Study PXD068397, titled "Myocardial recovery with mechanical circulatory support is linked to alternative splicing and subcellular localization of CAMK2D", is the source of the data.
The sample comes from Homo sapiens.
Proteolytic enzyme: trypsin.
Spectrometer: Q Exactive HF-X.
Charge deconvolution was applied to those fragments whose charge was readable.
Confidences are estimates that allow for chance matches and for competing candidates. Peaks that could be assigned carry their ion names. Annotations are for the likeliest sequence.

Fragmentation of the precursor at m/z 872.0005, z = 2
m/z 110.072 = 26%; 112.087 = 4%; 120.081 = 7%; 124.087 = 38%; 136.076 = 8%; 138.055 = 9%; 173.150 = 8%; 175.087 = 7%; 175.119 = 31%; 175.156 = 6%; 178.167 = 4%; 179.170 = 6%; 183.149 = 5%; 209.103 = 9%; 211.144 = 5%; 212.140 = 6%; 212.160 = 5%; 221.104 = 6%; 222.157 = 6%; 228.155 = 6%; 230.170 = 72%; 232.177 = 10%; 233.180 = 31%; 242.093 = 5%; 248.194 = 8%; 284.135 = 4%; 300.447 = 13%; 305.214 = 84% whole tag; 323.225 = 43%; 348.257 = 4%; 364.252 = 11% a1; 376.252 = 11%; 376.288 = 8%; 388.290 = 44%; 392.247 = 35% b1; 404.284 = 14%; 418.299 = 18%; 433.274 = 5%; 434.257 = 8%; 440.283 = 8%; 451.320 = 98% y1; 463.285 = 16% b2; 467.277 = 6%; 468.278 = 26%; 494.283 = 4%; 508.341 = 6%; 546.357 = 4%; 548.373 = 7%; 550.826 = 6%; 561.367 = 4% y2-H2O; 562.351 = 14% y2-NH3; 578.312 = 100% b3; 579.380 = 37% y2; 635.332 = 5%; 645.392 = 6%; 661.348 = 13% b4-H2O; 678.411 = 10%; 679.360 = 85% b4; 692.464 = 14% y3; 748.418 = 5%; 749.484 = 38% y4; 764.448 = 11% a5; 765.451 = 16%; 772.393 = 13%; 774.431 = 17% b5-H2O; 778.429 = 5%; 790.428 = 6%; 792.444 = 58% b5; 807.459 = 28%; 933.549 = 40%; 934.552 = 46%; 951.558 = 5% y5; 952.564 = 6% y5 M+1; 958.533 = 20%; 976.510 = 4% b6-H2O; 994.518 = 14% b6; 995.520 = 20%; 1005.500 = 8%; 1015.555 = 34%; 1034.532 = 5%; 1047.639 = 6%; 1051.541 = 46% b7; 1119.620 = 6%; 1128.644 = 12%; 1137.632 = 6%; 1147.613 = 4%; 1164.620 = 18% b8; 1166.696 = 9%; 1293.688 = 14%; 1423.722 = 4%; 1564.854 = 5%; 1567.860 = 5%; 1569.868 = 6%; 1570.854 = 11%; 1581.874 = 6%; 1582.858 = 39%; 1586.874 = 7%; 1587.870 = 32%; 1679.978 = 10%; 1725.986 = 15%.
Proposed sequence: (tmtpro)-SADTLW(ox)GIQK(tmtpro)
Confidence in the match: probable, 90%
Runners-up: -
Mods: a TMTpro tag on the N-terminus, oxidation on W6 and a TMTpro tag on K10
Formula: C66[13C]14H129N15[15N]4O23
Calculated mass: 1741.9860 Da
Precursor mass error: +0.3 ppm
Matched intensity: 42%
From protein: L-lactate dehydrogenase A chain (LDHA, P00338)
Protein positions: 319-328
Precursor neutral mass: 1741.986 Da
Residues the ladder does not order: none